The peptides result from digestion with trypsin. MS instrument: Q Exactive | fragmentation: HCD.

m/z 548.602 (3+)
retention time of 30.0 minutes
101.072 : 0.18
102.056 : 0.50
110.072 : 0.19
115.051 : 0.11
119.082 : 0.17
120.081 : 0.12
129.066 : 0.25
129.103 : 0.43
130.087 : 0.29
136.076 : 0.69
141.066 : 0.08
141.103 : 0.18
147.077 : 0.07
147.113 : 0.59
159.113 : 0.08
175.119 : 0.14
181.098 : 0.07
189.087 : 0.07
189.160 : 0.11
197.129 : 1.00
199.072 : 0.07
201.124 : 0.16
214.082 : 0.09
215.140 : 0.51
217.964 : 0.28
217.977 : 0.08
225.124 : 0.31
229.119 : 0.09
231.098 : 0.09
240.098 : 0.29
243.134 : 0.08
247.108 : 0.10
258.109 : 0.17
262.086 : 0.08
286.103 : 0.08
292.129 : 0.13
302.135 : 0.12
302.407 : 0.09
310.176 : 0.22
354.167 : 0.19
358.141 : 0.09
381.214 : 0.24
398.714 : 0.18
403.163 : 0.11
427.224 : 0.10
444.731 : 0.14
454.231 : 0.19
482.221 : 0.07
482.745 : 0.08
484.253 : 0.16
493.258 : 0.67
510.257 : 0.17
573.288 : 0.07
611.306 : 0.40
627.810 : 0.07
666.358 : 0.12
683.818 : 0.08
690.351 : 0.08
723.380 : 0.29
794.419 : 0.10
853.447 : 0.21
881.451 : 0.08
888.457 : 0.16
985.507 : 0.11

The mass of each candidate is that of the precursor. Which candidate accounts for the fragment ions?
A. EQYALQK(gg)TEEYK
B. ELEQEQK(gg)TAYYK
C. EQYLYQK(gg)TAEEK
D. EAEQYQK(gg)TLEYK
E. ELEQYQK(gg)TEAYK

Pick E, ELEQYQK(gg)TEAYK. Tally of matched b and y ions: 3 for A, 3 for B, 2 for C, 2 for D and 8 for E.

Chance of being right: 99%
Assignments: 136.076 is imm Y | 147.113 is y1 | 215.140 is a2 | 102.056 is a1 | 129.103 is y1-H2O | 611.306 is y5 | 225.124 is b2-H2O | 130.087 is y1-NH3 | 381.214 is y3 | 310.176 is y2 | 853.447 is y6 | 354.167 is b3-H2O | 101.072 is imm Q | 510.257 is y4 | 302.135 is int(TEA) | 427.224 is y6 2+ | 482.745 is y7-NH3 2+ | 243.134 is b2 | 627.810 is y9-H2O 2+ | 482.221 is b4-H2O | 147.077 is y2-NH3 2+